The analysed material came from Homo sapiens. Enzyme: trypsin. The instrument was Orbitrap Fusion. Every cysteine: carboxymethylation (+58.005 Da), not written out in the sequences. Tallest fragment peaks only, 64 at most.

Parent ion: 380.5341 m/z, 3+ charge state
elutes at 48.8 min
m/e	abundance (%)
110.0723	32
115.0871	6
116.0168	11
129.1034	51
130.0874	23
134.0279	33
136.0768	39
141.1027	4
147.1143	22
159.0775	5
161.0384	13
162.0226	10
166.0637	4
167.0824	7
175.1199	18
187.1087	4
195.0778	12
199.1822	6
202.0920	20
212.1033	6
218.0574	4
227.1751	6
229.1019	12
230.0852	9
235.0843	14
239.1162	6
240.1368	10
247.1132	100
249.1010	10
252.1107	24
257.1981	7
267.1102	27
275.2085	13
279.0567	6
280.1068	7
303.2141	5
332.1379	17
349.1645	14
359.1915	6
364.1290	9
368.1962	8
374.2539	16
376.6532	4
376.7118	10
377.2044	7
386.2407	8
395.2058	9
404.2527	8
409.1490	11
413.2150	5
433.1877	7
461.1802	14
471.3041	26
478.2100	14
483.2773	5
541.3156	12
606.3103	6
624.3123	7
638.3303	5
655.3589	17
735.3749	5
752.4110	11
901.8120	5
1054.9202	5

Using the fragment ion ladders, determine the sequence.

In neutral form, the 3+ precursor at m/z 380.5341 has a mass of 1138.580 Da.

Beginning at water plus a proton (19.018), read the y ions from the C-terminus:
y1 147.1143: +128.0965 = K
y2 275.2085: +128.0942 = K
y3 404.2527: +129.0442 = E
y4 541.3156: +137.0629 = H
y5 655.3589: +114.0433 = N
y6 752.4110: +97.0521 = P
MH+ exceeds the last y ion by 387.18, corresponding to an open gap

That gives <gap 387.18>PNHEKK; these steps do not settle the rest.

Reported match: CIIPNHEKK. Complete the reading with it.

387.18 = C[+58.0055]II (calculated 387.183)
Whole peptide: calculated 1138.580 Da, measured 1138.580.

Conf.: 99%
Explained peaks: 110.0723 = imm. H | 129.1034 = y1-H2O | 130.0874 = y1-NH3 | 134.0279 = a1 | 147.1143 = y1 | 247.1132 = a2 | 257.1981 = y2-H2O | 275.2085 = y2 | 349.1645 = internal-PNH | 368.1962 = y6-NH3++ | 376.7118 = y6++ | 386.2407 = y3-H2O | 395.2058 = internal-HEK | 404.2527 = y3 | 478.2100 = internal-PNHE | 541.3156 = y4 | 638.3303 = y5-NH3 | 655.3589 = y5 | 752.4110 = y6